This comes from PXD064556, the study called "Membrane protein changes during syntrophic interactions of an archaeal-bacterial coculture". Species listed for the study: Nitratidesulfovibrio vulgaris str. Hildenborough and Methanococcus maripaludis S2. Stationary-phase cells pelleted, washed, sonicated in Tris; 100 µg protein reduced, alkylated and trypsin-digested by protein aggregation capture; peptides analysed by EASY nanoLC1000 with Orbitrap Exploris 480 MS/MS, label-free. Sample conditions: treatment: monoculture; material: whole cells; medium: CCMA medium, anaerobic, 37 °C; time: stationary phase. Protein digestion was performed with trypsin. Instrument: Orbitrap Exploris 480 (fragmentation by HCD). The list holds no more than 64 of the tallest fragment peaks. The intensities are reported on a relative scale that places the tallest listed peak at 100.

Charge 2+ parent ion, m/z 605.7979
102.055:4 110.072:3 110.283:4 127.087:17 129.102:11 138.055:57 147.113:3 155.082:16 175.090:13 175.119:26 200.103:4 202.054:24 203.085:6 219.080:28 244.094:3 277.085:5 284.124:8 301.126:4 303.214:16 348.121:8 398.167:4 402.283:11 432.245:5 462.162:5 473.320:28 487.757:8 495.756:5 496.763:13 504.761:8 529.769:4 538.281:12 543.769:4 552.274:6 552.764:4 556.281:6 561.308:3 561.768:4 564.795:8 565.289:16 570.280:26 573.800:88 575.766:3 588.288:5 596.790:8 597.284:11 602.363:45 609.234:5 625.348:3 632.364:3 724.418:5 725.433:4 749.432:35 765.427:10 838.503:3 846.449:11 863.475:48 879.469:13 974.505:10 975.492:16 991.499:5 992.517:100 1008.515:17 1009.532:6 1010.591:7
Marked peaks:
| m/z | ion |
|---|---|
| 102.055 | E immonium |
| 155.082 | b2-64 |
| 175.119 | y1 |
| 219.080 | b2 |
| 244.094 | internal EN |
| 277.085 | internal M(ox)E |
| 284.124 | b3-64 |
| 303.214 | y2 |
| 348.121 | b3 |
| 398.167 | b4-64 |
| 402.283 | y3 |
| 432.245 | y7^2 |
| 462.162 | b4 |
| 473.320 | y4 |
| 487.757 | y8-18^2 |
| 496.763 | y8^2 |
| 538.281 | y9-64^2 |
| 561.768 | y9-17^2 |
| 570.280 | y9^2 |
| 573.800 | precursor-64^2 |
| 596.790 | precursor-18^2 |
| 597.284 | precursor-17^2 |
| 602.363 | y5 |
| 609.234 | b5 |
| 749.432 | y6 |
| 846.449 | y7-17 |
| 863.475 | y7 |
| 974.505 | y8-18 |
| 975.492 | y8-17 |
| 992.517 | y8 |
Call: AM(ox)ENFEAVKR, probability 99%
Modified residues: oxidation on M2 | Calculated monoisotopic mass: 1209.5812 Da | Precursor mass error: +0.0 ppm | Taxon: Methanococcus maripaludis | Neutral mass: 1209.581 Da | Residues whose order the peaks leave open: none